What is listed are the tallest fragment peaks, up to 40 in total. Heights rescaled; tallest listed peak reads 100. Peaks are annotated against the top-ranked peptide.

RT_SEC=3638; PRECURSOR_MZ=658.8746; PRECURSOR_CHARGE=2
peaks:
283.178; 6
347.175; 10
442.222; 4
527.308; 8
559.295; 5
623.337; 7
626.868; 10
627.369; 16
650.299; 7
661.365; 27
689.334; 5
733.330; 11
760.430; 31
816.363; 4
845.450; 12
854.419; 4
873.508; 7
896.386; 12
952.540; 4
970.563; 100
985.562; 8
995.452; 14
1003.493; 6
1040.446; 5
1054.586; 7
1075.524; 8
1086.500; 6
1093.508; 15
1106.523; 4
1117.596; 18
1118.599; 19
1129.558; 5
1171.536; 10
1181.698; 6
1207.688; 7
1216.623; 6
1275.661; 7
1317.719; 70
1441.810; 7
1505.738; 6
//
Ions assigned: 347.175 (b(3)), 527.308 (y(10)-64^2), 559.295 (y(10)^2), 626.868 (precursor-64^2), 627.369 (precursor-64^2+i), 661.365 (y(6)), 760.430 (y(7)), 873.508 (y(8)), 952.540 (y(9)-18), 970.563 (y(9)), 1117.596 (y(10)), 1118.599 (y(10)+i), 1181.698 (y(11)-64)
ID: AKM(ox)PIVGLGTWK (prob. 0.90)
Modifications: oxidation on M3; Share of listed intensity explained: 50%; Bond coverage: 5 of 11; Source protein: Aldo-keto reductase family 1 member B10 (AKR1B10, O60218); Position in protein: 11-22; Measured neutral mass: 1315.735 Da; Order taken from the database: A1-K2, G7-K12

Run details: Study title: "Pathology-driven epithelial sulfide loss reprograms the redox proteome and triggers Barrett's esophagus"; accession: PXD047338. Species of origin: Homo sapiens. Sample details: material: esophageal biopsy. Digestion: trypsin. Data were collected on timsTOF Pro 2.